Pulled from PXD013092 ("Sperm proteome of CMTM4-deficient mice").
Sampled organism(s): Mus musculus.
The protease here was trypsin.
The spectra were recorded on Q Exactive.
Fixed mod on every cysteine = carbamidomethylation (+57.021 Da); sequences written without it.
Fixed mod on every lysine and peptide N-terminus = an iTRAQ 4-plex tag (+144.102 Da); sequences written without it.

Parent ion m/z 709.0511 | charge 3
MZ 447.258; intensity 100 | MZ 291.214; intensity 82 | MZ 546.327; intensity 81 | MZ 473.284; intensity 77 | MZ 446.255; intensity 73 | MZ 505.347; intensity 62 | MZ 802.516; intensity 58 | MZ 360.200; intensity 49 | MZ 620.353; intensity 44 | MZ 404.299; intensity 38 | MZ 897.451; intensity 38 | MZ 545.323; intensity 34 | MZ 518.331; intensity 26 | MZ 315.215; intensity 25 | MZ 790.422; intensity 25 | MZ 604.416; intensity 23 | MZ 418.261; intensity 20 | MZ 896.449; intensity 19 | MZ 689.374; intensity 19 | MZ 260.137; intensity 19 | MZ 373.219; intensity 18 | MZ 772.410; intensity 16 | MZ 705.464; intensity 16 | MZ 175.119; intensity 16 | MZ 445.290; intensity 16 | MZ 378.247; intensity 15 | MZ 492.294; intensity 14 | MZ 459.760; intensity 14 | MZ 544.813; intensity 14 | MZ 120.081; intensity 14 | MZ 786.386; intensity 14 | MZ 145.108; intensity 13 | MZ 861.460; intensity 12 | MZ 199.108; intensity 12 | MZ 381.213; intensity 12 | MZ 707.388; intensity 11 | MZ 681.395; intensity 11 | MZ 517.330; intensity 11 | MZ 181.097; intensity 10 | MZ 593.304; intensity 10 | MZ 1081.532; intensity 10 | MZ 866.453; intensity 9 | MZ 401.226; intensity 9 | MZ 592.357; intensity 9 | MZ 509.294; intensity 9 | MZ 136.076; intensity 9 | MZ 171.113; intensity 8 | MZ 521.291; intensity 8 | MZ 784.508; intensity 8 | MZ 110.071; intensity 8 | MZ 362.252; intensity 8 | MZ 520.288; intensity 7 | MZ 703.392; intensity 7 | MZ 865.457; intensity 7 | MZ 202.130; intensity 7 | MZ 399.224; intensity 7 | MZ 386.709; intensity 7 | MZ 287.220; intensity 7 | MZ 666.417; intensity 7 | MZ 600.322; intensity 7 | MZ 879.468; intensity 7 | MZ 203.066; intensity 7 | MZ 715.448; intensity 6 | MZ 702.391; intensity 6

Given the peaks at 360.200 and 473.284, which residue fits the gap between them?
The residue matching the gap of 113.084 is leucine or isoleucine (L/I), residue mass 113.084.

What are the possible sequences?
SQIFSTASDNQPTVTIK, probability 0.99

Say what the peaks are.
291.21 [y1]; 473.28 [b3]; 505.35 [y3]; 802.52 [y6]; 360.20 [b2]; 620.35 [b4]; 404.30 [y2]; 790.42 [b6-H2O]; 604.42 [y4]; 689.37 [b5-H2O]; 705.46 [y5]; 445.29 [a3]; 120.08 [imm(F)]; 145.11 [whole tag]; 861.46 [b7-H2O]; 199.11 [internal-PT]; 707.39 [b5]; 181.10 [internal-PT-H2O]; 1081.53 [b9]; 592.36 [a4]; 171.11 [internal-PT-CO]; 784.51 [y6-H2O]; 399.22 [internal-PTVT]; 879.47 [b7]; 203.07 [internal-SD]

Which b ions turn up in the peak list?
b2, b3, b4, b5, b7 and b9.

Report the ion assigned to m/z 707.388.
Ion b5 is the peak at m/z 707.388: the first 5 residues (SQIFS), charge 1+.

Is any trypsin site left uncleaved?
None present.